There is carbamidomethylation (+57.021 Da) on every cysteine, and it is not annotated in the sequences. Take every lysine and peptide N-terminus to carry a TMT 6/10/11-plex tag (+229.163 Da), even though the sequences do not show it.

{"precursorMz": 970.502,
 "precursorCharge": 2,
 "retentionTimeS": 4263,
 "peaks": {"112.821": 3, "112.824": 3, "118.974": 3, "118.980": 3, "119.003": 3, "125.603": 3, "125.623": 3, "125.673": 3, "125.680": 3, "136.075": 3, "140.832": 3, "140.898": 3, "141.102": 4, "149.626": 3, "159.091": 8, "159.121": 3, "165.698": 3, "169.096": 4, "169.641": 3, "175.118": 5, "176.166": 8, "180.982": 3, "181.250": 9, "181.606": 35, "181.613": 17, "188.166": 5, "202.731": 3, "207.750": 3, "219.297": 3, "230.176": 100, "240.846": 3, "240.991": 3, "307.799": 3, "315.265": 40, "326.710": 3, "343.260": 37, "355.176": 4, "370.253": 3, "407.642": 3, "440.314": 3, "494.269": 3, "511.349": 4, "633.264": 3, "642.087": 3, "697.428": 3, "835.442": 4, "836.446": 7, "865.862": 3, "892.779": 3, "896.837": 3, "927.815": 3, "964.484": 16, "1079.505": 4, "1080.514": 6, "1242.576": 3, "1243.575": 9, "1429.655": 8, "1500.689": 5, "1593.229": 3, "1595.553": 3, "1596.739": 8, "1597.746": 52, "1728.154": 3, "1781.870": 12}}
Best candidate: no peptide assigned
Neutral mass: 1938.989 Da

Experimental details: The sample was obtained from Escherichia coli. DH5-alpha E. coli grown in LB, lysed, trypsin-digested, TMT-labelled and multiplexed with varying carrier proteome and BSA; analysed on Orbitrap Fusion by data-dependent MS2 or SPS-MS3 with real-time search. The sample: strain: DH5-alpha; material: cell lysate digest; medium: LB broth. Protease used: trypsin. Fragmentation by HCD; spectra measured on Orbitrap Fusion.